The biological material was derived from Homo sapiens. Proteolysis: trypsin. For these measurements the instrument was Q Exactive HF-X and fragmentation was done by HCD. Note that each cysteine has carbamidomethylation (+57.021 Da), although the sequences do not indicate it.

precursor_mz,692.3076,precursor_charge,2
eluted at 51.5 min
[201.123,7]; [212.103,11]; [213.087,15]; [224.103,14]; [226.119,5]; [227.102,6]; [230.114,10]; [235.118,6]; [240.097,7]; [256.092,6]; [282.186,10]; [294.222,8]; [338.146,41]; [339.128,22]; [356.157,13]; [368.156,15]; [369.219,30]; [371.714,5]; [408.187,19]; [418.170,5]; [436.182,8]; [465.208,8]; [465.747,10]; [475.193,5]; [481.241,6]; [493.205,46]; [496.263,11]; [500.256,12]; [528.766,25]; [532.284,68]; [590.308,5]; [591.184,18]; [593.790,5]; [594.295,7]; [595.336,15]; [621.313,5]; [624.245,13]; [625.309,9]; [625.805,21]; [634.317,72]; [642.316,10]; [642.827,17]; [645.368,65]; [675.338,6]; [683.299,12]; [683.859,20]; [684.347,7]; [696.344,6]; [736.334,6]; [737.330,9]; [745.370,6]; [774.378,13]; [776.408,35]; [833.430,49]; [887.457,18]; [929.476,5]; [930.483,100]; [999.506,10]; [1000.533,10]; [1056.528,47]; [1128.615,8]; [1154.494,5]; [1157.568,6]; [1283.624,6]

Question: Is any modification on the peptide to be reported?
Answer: Yes. The peptide carries the following: phosphorylation on S4 and a heavy SILAC label on R12.

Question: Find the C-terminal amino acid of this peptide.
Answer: Arginine, written R.

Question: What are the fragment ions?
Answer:
282.186 y2
369.219 y3
532.284 y4
645.368 y5
776.408 y6
833.430 y7
930.483 y8
465.747 y8^2
1154.494 y10
230.114 b2
999.506 y9-H3PO4
500.256 y9-H3PO4^2
1056.528 y10-H3PO4
528.766 y10-H3PO4^2
1157.568 y11-H3PO4
212.103 b2-H2O
213.087 b2-NH3
356.157 b4-H3PO4
591.184 b6-NH3
683.299 precursor-H2O^2

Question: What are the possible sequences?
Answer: QTGS(ph)PGMIYSTR(+6)
Probability: 99%
Runners-up: none

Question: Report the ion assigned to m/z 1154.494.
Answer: The annotation at m/z 1154.494 is y10, which stands for the last 10 residues (GSPGMIYSTR), charge 1+.

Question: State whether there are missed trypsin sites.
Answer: No site was missed.

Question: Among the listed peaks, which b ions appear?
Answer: b2.